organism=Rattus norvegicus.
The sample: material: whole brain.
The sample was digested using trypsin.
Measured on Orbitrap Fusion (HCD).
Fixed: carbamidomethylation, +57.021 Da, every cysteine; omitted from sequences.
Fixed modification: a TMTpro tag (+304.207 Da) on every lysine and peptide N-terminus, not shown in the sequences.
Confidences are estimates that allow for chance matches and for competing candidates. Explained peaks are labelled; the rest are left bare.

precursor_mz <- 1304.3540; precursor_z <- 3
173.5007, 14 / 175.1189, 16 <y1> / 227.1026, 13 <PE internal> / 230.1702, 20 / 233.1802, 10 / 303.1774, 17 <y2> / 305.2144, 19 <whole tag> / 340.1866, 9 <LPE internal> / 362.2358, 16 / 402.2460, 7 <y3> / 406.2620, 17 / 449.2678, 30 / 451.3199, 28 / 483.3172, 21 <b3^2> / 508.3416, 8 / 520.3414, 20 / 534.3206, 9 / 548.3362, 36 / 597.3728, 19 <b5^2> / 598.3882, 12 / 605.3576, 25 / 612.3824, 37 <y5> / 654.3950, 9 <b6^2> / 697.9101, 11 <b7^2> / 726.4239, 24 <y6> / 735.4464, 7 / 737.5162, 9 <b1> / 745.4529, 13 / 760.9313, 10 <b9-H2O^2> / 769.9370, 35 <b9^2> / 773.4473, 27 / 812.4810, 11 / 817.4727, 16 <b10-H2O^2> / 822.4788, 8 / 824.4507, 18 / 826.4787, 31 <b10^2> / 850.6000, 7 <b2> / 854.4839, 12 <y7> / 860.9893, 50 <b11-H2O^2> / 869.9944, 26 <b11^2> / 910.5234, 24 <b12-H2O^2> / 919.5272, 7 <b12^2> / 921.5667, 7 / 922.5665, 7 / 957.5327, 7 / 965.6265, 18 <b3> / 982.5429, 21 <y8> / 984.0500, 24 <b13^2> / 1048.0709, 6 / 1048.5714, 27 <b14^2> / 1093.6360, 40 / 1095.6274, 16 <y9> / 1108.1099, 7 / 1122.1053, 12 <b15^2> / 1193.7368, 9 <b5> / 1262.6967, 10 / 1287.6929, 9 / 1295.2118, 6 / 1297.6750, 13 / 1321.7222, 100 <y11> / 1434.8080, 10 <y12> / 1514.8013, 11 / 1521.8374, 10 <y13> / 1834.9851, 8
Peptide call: KLDLDNSGSLSVEEFM(ox)SLPELQQNPLVQR (90%)
Modified residues: oxidation on M16; Molecular formula: C158[13C]14H282N40[15N]4O56S; Calculated monoisotopic mass: 3910.0643 Da; Bonds covered: 24 of 28; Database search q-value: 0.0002; Source protein: Calcineurin subunit B type 1 (Ppp3r1, P63100); Residues: 29-57; Protein's organism: Rattus norvegicus